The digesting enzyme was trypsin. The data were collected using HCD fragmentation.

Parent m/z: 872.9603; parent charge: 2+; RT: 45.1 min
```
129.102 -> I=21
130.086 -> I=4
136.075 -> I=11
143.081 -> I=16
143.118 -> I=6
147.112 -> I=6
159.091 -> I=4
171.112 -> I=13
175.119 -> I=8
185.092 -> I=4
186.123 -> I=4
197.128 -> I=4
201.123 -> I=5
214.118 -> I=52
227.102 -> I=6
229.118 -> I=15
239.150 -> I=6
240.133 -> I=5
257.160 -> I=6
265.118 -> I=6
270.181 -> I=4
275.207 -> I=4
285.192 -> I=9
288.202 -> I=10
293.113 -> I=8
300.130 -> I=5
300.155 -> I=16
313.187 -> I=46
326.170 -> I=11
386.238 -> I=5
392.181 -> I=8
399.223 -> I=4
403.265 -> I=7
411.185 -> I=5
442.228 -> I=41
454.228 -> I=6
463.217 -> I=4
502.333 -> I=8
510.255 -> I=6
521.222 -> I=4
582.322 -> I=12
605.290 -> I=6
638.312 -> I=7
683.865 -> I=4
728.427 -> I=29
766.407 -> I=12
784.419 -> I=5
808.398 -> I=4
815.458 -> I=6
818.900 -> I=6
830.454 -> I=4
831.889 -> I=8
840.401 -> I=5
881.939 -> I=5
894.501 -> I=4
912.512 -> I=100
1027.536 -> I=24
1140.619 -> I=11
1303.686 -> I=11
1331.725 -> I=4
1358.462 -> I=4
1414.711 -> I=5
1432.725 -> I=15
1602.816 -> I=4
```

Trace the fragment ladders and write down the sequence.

The neutral mass is 1743.906 Da for the 2+ precursor at m/z 872.9603.

y ions: C-terminus first, starting mass water plus a proton (19.018):
y1 147.112: +128.094 = K
y2 275.207: +128.095 = K
y3 403.265: +128.058 = Q
y4 502.333: +99.068 = V
y6 728.427: +226.094 = a gap consistent with E + P
y7 815.458: +87.031 = S
y8 912.512: +97.054 = P
y9 1027.536: +115.024 = D
y10 1140.619: +113.083 = L/I
y11 1303.686: +163.067 = Y
y12 1432.725: +129.039 = E
Step from the final y ion to the whole peptide (MH+): 312.19 = maybe R + R

b series | from N-terminus | start H+ (1.007):
b? 143.081: +142.074 = maybe A + A
b? 214.118: +71.037 = A
b? 313.187: +99.069 = V
b? 442.228: +129.041 = E
b? 605.290: +163.062 = Y

That gives (142.074 Da)AVEYLDPS(226.094 Da)VQKK; these steps do not settle the rest. Each L may be isoleucine.

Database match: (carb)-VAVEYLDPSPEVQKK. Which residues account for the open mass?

142.074: (carb)-V, 142.074 by calculation
226.094: PE, 226.095 by calculation
The peptide's calculated mass is 1743.904 Da.

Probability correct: 0.99
Annotated peaks: 129.10 -> y1-H2O, 130.09 -> y1-NH3, 136.08 -> imm(Y), 143.08 -> b1, 143.12 -> internal-AV-CO, 147.11 -> y1, 171.11 -> internal-AV, 185.09 -> internal-PS, 186.12 -> a2, 201.12 -> internal-VE-CO, 214.12 -> b2, 227.10 -> internal-PE, 229.12 -> internal-VE, 257.16 -> internal-QK, 265.12 -> internal-EY-CO, 275.21 -> y2, 285.19 -> a3, 293.11 -> internal-EY, 300.16 -> internal-AVE, 313.19 -> b3, 326.17 -> internal-LDP, 386.24 -> y3-NH3, 392.18 -> internal-VEY, 403.27 -> y3, 411.19 -> internal-PSPE, 442.23 -> b4, 454.23 -> internal-PEVQ, 463.22 -> internal-AVEY, 502.33 -> y4, 510.26 -> internal-PSPEV, 521.22 -> internal-EYLD, 582.32 -> internal-PEVQK, 605.29 -> b5, 638.31 -> internal-PSPEVQ, 728.43 -> y6, 766.41 -> y13²⁺, 815.46 -> y7, 894.50 -> y8-H2O, 912.51 -> y8, 1027.54 -> y9, 1140.62 -> y10, 1303.69 -> y11, 1414.71 -> y12-H2O, 1432.73 -> y12